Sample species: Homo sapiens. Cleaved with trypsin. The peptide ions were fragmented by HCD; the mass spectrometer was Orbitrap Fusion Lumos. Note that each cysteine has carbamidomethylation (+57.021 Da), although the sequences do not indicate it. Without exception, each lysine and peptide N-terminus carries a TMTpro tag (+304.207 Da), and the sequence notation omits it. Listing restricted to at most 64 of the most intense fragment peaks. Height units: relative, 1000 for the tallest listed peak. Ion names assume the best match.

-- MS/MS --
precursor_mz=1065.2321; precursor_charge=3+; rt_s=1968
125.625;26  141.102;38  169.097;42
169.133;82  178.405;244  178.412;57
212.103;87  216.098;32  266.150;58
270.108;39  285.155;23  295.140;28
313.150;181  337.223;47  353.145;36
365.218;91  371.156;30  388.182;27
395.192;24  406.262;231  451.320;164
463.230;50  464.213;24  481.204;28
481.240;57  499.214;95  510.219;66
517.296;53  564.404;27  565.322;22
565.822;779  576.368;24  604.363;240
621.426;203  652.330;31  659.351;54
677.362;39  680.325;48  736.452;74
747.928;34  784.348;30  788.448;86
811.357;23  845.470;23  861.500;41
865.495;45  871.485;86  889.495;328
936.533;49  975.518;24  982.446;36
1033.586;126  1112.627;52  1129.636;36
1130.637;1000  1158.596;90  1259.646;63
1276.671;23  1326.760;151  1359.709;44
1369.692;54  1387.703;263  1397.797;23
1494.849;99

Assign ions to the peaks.
141.10 internal PA-CO
169.10 internal PA
212.10 internal PN
216.10 internal NT
266.15 internal PAP
270.11 internal PGD
295.14 internal PNT-H2O
313.15 internal PNT
365.22 internal PAPV
371.16 internal TPGD
395.19 internal PPAE
406.26 b1
451.32 y1
481.24 internal PNTPA
499.21 internal PGDTQ
510.22 internal PPAED
517.30 y7++
564.40 y2
565.82 y8++
576.37 a3
604.36 b3
621.43 y3
736.45 y4
747.93 y12++
788.45 b5
861.50 a6
865.50 y5
871.49 b6-H2O
889.50 b6
936.53 y6
1033.59 y7
1112.63 y8-H2O
1130.64 y8
1158.60 b9
1259.65 b10
1326.76 y10
1359.71 a11
1369.69 b11-H2O
1387.70 b11
1397.80 y11
1494.85 y12

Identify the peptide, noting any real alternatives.
#1 TPTPSTPGDTQPNTPAPVPPAEDGIK (prob. 99%)

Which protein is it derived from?
Chromodomain-helicase-DNA-binding protein 4 (CHD4, Q14839), residues 1540 to 1565.